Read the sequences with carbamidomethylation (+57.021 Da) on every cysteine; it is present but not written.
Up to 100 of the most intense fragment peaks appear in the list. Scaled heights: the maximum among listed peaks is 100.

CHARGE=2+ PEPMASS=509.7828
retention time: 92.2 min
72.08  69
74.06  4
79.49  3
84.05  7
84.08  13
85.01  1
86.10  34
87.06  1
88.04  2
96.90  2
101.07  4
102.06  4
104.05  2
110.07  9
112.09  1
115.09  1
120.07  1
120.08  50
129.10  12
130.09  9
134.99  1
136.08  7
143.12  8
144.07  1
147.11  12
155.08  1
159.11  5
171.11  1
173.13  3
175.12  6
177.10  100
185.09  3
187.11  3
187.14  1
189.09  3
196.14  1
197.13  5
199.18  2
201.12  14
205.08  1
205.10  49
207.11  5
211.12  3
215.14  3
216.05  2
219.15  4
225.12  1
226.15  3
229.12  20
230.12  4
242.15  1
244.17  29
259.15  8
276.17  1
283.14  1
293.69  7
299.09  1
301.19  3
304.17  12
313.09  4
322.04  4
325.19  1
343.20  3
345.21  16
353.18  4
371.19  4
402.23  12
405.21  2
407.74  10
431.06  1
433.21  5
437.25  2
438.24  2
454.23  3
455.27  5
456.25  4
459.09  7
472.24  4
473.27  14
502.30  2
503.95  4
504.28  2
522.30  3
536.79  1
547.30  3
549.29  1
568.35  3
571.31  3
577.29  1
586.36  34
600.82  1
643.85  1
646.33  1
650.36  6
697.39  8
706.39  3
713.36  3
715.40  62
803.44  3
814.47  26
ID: GFVEIQTPK
P(correct): 99%
Monoisotopic mass: 1017.5495 Da
Precursor mass error: +1.5 ppm
Matched intensity: 76%
Cleavages seen: 7 of 8
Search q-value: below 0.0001
Species: Mus musculus
Observed mass: 1017.551 Da
Marked peaks: 147.11 y1 | 244.17 y2 | 345.21 y3 | 473.27 y4 | 586.36 y5 | 715.40 y6 | 814.47 y7 | 205.10 b2 | 304.17 b3 | 433.21 b4 | 129.10 y1-18 | 130.09 y1-17 | 226.15 y2-18 | 455.27 y4-18 | 456.25 y4-17 | 568.35 y5-18 | 697.39 y6-18 | 177.10 a2 | 276.17 a3 | 405.21 a4 | 201.12 int. VE-28 | 229.12 int. VE | 230.12 int. QT | 242.15 int. IQ | 325.19 int. IQT-18 | 343.20 int. IQT | 353.18 int. EIQ-18 | 371.19 int. EIQ | 472.24 int. EIQT | 72.08 immonium V | 74.06 immonium T | 84.05 immonium E-18 | 84.08 immonium K-17 | 86.10 immonium L/I | 101.07 immonium Q | 102.06 immonium E | 120.08 immonium F

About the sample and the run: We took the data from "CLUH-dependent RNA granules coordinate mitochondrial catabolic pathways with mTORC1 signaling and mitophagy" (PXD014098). This sample is of Mus musculus origin. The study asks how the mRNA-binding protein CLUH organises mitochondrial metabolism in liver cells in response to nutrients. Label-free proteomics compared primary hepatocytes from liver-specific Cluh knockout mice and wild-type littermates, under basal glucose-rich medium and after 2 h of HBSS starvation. For digestion, trypsin was used. Acquisition: HCD on Q Exactive.